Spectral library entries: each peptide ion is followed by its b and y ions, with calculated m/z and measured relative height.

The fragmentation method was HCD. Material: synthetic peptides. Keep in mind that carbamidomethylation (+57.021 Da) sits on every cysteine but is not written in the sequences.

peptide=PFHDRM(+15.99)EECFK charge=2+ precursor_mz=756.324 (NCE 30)
{147.113, 34} <y1>
{294.181, 57} <y2>
{382.187, 18} <b3>
{454.212, 59} <y3>
{497.214, 45} <b4>
{583.254, 20} <y4>
{609.737, 81} <b9²⁺>
{634.263, 100} <y9²⁺>
{683.271, 60} <b10²⁺>
{707.798, 46} <y10²⁺>
{1015.434, 16} <y7>
{1058.436, 48} <b8>
{1130.460, 13} <y8>
{1218.467, 17} <b9>
{1267.519, 16} <y9>
{1365.535, 14} <b10>

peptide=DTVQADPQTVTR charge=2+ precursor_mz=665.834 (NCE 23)
{175.119, 3} <y1>
{217.082, 16} <b2>
{276.167, 14} <y2>
{316.150, 16} <b3>
{351.201, 4} <y6²⁺>
{375.235, 6} <y3>
{408.714, 1} <y7²⁺>
{444.209, 26} <b4>
{476.283, 7} <y4>
{508.262, 38} <y9²⁺>
{515.246, 26} <b5>
{557.796, 35} <y10²⁺>
{604.341, 2} <y5>
{608.320, 1} <y11²⁺>
{630.273, 19} <b6>
{701.394, 100} <y6>
{816.421, 73} <y7>
{855.384, 2} <b8>
{887.458, 95} <y8>
{956.432, 2} <b9>
{1015.517, 61} <y9>
{1055.500, 3} <b10>
{1114.585, 5} <y10>
{1156.548, 1} <b11>

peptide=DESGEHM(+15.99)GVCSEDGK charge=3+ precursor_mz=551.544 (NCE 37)
{147.113, 29} <y1>
{204.134, 100} <y2>
{245.077, 84} <b2>
{319.161, 60} <y3>
{348.137, 11} <y6²⁺>
{448.204, 14} <y4>
{535.236, 49} <y5>
{568.229, 23} <y10²⁺>
{661.261, 13} <y12²⁺>
{695.266, 68} <y6>
{704.777, 33} <y13²⁺>
{794.335, 10} <y7>
{851.356, 56} <y8>
{998.392, 15} <y9>

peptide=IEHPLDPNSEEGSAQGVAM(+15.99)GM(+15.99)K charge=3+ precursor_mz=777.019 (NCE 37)
{147.113, 16} <y1>
{243.134, 3} <b2>
{285.125, 3} <y5²⁺>
{294.148, 7} <y2>
{351.170, 31} <y3>
{380.193, 90} <b3>
{458.730, 6} <b8²⁺>
{477.246, 4} <b4>
{498.205, 18} <y4>
{502.246, 11} <b9²⁺>
{566.767, 5} <b10²⁺>
{569.242, 42} <y5>
{590.330, 15} <b5>
{599.266, 3} <y12²⁺>
{631.288, 5} <b11²⁺>
{659.799, 5} <b12²⁺>
{668.311, 10} <y6>
{703.315, 3} <b13²⁺>
{705.357, 100} <b6>
{725.332, 46} <y7>
{802.409, 7} <b7>
{831.374, 3} <b16²⁺>
{853.391, 10} <y8>
{916.452, 21} <b8>
{924.428, 9} <y9>
{1003.484, 10} <b9>
{1011.460, 4} <y10>
{1068.481, 6} <y11>
{1132.527, 13} <b10>
{1261.570, 4} <b11>
{1318.591, 2} <b12>

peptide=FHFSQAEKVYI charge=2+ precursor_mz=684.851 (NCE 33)
{132.102, 6} <y1>
{285.135, 100} <b2>
{295.165, 27} <y2>
{432.203, 26} <b3>
{537.772, 7} <b9²⁺>
{647.294, 8} <b5>
{718.331, 17} <b6>
{847.373, 34} <b7>
{975.468, 11} <b8>
{1074.537, 7} <b9>
{1084.567, 9} <y9>

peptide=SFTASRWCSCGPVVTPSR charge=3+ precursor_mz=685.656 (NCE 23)
{175.119, 2} <y1>
{235.108, 19} <b2>
{336.155, 7} <b3>
{359.204, 12} <y3>
{378.224, 37} <y7²⁺>
{406.735, 10} <y8²⁺>
{407.193, 1} <b4>
{460.251, 27} <y4>
{486.750, 5} <y9²⁺>
{498.721, 4} <b8²⁺>
{530.266, 6} <y10²⁺>
{542.237, 1} <b9²⁺>
{559.320, 30} <y5>
{610.282, 4} <y11²⁺>
{622.253, 4} <b10²⁺>
{650.326, 6} <b6>
{650.763, 8} <b11²⁺>
{658.388, 8} <y6>
{699.290, 3} <b12²⁺>
{703.321, 4} <y12²⁺>
{748.824, 15} <b13²⁺>
{755.441, 27} <y7>
{781.372, 5} <y13²⁺>
{812.462, 22} <y8>
{824.888, 28} <y14²⁺>
{836.405, 5} <b7>
{848.882, 4} <b15²⁺>
{860.406, 32} <y15²⁺>
{910.930, 100} <y16²⁺>
{972.493, 5} <y9>
{996.436, 8} <b8>
{1059.525, 5} <y10>
{1083.468, 3} <b9>
{1243.498, 6} <b10>
{1300.520, 15} <b11>

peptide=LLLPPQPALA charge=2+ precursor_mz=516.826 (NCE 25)
{203.139, 39} <y2>
{227.175, 70} <b2>
{340.259, 36} <b3>
{371.229, 52} <y4>
{662.424, 67} <b6>
{693.393, 100} <y7>
{830.513, 81} <b8>